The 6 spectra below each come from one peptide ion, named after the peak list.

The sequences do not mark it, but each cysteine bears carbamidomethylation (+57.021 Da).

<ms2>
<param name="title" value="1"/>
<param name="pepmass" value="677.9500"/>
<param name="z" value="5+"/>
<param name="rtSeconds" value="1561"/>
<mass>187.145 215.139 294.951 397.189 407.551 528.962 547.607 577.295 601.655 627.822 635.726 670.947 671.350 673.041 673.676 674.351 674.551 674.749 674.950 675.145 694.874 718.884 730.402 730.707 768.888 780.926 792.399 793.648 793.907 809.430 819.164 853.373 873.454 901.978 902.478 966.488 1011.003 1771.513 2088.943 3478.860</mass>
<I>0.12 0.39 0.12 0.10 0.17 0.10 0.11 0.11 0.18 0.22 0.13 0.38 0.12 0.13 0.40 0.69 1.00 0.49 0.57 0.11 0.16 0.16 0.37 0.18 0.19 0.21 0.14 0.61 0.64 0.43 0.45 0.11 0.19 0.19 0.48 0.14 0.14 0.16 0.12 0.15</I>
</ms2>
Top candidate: LTVENSPKQEAGISEGQGTAGEEEEKKKQKR
Confidence: good
Calculated mass: 3384.7121 Da; Matched intensity: 57%
What each peak is: 694.87 is y11^2+ | 730.40 is y12^2+ | 780.93 is y13^2+ | 809.43 is y14^2+ | 873.45 is y15^2+ | 901.98 is y16^2+ | 601.66 is y16^3+ | 966.49 is y17^2+ | 673.68 is y18^3+ | 215.14 is b2 | 627.82 is b12^2+ | 792.40 is b15^2+ | 718.88 is b14-H2O^2+ | 187.15 is a2 | 674.35 is precursor-H2O^5+ | 674.55 is precursor-NH3^5+ | 674.75 is precursor-NH3^5+ isotope | 674.95 is precursor-NH3^5+ 2nd isotope | 675.15 is precursor-NH3^5+ 3rd isotope

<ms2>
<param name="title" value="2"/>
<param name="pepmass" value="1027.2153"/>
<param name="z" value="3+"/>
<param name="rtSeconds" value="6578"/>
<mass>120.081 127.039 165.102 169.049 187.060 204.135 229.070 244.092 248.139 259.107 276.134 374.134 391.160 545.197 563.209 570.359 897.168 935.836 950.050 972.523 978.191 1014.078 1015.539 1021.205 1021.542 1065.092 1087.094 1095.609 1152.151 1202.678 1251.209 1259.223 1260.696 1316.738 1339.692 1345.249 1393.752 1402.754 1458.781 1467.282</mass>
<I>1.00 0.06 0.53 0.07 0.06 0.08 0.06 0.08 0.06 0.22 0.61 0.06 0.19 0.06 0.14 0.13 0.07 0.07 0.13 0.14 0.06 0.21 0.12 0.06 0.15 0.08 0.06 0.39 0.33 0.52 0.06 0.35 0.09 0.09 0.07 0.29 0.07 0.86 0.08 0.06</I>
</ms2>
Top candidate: FQDGDLTLYQSNTILRHLGRTLGLYGK
Confidence: good
Calculated mass: 3078.6251 Da; Matched intensity: 79%
What each peak is: 204.14 is y2 | 950.05 is y17^2+ | 1014.08 is y18^2+ | 1095.61 is y19^2+ | 1152.15 is y20^2+ | 1202.68 is y21^2+ | 1259.22 is y22^2+ | 1316.74 is y23^2+ | 1345.25 is y24^2+ | 897.17 is y24^3+ | 1402.75 is y25^2+ | 978.19 is y26^3+ | 276.13 is b2 | 391.16 is b3 | 563.21 is b5 | 1467.28 is b26^2+ | 1087.09 is y19-NH3^2+ | 1393.75 is y25-H2O^2+ | 259.11 is b2-NH3 | 374.13 is b3-NH3 | 545.20 is b5-H2O | 248.14 is a2 | 1021.21 is precursor-H2O^3+ | 1021.54 is precursor-NH3^3+ | 244.09 is int QD | 120.08 is Imm-F

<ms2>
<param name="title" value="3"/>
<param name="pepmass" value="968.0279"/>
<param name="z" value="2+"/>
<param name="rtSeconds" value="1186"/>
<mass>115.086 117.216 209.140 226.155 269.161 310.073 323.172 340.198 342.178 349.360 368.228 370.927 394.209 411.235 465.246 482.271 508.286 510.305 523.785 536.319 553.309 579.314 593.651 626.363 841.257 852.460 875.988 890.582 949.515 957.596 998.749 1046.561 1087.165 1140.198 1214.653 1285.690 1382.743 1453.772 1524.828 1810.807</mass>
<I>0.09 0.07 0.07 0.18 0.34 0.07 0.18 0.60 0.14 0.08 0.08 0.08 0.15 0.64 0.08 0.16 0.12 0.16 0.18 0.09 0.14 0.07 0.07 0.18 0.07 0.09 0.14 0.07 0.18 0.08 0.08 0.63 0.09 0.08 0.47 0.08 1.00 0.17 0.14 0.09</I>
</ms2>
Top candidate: (carb)-AAPKAAPAPAPPPEPERPK
Confidence: firm
Calculated mass: 1934.0374 Da; Matched intensity: 62%
What each peak is: 626.36 is y5 | 852.46 is y7 | 949.52 is y8 | 1046.56 is y9 | 523.79 is y9^2+ | 1214.65 is y11 | 1285.69 is y12 | 1382.74 is y13 | 1453.77 is y14 | 1524.83 is y15 | 411.24 is b4 | 482.27 is b5 | 553.31 is b6 | 226.16 is y2-H2O | 394.21 is b4-NH3 | 465.25 is b5-NH3 | 368.23 is int APKA | 536.32 is int PKAAPA

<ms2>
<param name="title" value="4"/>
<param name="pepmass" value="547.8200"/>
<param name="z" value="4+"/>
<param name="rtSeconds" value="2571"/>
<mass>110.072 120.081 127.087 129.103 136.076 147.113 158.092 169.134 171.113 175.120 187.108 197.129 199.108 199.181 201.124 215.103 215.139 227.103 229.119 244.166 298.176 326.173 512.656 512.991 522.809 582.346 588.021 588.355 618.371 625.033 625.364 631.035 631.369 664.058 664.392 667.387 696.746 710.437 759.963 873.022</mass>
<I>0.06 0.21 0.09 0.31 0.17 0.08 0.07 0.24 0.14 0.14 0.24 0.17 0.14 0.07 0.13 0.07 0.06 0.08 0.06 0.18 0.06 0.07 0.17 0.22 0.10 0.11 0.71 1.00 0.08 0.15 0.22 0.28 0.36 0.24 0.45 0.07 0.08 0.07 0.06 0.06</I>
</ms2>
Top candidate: TPVEPEVAIHRIRITLTSR
Confidence: good
Calculated mass: 2187.2488 Da; Matched intensity: 60%
What each peak is: 175.12 is y1 | 512.66 is y13^3+ | 588.02 is y15^3+ | 631.04 is y16^3+ | 664.06 is y17^3+ | 199.11 is b2 | 298.18 is b3 | 158.09 is y1-NH3 | 618.37 is y10-NH3^2+ | 710.44 is y12-NH3^2+ | 759.96 is y13-NH3^2+ | 873.02 is y15-NH3^2+ | 171.11 is a2 | 326.17 is int PVE | 110.07 is Imm-H | 512.99 is y13^3+ isotope | 588.36 is y15^3+ isotope | 631.37 is y16^3+ isotope | 664.39 is y17^3+ isotope

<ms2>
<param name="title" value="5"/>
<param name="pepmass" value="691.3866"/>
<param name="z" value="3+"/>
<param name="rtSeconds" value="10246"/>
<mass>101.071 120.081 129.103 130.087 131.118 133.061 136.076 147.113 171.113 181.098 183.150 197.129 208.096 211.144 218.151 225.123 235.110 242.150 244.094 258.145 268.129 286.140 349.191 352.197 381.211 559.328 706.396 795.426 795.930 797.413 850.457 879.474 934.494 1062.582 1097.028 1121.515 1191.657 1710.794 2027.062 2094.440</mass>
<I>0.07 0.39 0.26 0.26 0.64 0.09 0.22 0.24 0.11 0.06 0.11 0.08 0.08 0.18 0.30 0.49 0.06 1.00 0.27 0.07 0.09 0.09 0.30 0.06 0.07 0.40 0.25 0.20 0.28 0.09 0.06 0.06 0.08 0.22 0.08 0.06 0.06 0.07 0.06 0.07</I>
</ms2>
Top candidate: IQLQPTSIEKEVFPIMAK
Confidence: firm
Calculated mass: 2071.1387 Da; Matched intensity: 61%
What each peak is: 147.11 is y1 | 218.15 is y2 | 349.19 is y3 | 559.33 is y5 | 706.40 is y6 | 1191.66 is y10 | 242.15 is b2 | 129.10 is y1-H2O | 130.09 is y1-NH3 | 850.46 is y15-H2O^2+ | 225.12 is b2-NH3 | 183.15 is int PI-CO | 211.14 is int PI | 258.15 is int EK | 268.13 is int PTS-H2O | 286.14 is int PTS | 101.07 is Imm-Q | 120.08 is Imm-F

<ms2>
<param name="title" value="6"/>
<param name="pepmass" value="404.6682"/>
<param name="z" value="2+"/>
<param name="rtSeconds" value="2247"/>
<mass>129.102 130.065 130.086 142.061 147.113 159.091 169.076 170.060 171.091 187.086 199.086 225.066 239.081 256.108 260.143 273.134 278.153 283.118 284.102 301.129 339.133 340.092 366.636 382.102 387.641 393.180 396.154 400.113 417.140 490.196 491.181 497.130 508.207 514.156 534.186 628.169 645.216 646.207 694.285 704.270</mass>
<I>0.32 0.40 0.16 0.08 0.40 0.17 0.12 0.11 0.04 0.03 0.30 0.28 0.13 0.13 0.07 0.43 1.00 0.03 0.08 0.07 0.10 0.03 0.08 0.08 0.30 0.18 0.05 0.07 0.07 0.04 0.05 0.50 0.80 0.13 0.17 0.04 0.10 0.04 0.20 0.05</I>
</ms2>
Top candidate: NWDDMK
Confidence: firm
Calculated mass: 807.3221 Da; Matched intensity: 59%
What each peak is: 147.11 is y1 | 278.15 is y2 | 393.18 is y3 | 508.21 is y4 | 694.29 is y5 | 301.13 is b2 | 129.10 is y1-H2O | 130.09 is y1-NH3 | 260.14 is y2-H2O | 490.20 is y4-H2O | 491.18 is y4-NH3 | 339.13 is y5-NH3^2+ | 283.12 is b2-H2O | 284.10 is b2-NH3 | 514.16 is b4-NH3 | 273.13 is a2 | 396.15 is precursor-NH3^2+ | 417.14 is int WDD | 159.09 is Imm-W

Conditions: This one is from Homo sapiens. Protease used: trypsin. Spectra were acquired by HCD fragmentation.